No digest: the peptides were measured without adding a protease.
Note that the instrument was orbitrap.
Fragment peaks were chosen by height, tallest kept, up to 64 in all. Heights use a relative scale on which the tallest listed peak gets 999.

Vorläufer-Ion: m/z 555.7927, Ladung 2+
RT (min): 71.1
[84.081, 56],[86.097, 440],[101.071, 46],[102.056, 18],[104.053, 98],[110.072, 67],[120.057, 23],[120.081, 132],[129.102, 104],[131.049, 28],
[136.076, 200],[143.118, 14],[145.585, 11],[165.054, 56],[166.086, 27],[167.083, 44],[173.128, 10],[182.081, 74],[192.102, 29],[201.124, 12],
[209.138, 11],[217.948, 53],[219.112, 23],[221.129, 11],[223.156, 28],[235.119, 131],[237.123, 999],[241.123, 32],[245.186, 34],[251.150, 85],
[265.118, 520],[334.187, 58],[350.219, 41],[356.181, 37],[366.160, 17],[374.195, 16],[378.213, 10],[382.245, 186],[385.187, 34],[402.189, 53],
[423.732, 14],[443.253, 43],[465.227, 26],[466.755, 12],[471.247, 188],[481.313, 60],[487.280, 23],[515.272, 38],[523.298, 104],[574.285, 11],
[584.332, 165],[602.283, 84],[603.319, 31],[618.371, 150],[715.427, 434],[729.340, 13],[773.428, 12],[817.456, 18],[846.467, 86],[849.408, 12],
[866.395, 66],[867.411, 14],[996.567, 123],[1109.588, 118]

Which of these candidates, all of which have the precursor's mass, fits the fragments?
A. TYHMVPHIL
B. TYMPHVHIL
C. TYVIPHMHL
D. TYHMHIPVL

(B)
Matched b and y ions: 7 for A, 10 for B, 4 for C and 3 for D.

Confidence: 99%
Annotated peaks:
86.097,imm(L/I)
104.053,imm(M)
110.072,imm(H)
136.076,imm(Y)
223.156,int HI-CO
235.119,int PH
237.123,a_2
245.186,y_2
251.150,int HI
265.118,b_2
334.187,int PHV
350.219,int VHI
366.160,int MPH
374.195,int HVH
382.245,y_3
423.732,y_7²⁺
465.227,int MPHV
471.247,int PHVH
481.313,y_4
487.280,int HVHI
584.332,int PHVHI
618.371,y_5
715.427,y_6
729.340,b_6
846.467,y_7
866.395,b_7